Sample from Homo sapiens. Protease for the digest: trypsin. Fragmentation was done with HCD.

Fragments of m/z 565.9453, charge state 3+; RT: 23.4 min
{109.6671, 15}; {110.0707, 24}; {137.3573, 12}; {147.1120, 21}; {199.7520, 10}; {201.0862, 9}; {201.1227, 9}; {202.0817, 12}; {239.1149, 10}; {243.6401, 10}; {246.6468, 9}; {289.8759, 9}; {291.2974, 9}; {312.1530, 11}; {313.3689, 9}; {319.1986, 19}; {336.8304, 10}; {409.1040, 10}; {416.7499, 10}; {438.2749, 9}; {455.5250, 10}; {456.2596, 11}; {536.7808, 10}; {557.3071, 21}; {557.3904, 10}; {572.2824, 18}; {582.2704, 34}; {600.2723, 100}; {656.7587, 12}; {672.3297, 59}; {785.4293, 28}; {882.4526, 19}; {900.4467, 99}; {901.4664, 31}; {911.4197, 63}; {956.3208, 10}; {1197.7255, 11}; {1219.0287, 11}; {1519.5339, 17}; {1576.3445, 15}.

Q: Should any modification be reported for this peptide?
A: Yes, as follows: acetylation on the N-terminus.

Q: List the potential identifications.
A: {"(+42.01)-GERQSPVDIDTHTAK": "very high, 99%"}

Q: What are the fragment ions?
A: 110.0707: imm. H; 147.1120: y1+; 201.0862: a2+; 201.1227: y2-NH3+; 239.1149: TH internal; 319.1986: y3+; 456.2596: y4+; 557.3071: y5+; 572.2824: a5+; 582.2704: b5-H2O+; 600.2723: b5+; 672.3297: y6+; 785.4293: y7+; 900.4467: y8+; 911.4197: b8+

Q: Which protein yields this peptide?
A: Carbonic anhydrase 2 (CA2, P00918), residues 25 to 39.

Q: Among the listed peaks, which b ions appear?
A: b5 and b8.

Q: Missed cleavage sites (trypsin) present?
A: 1 in total, after R3.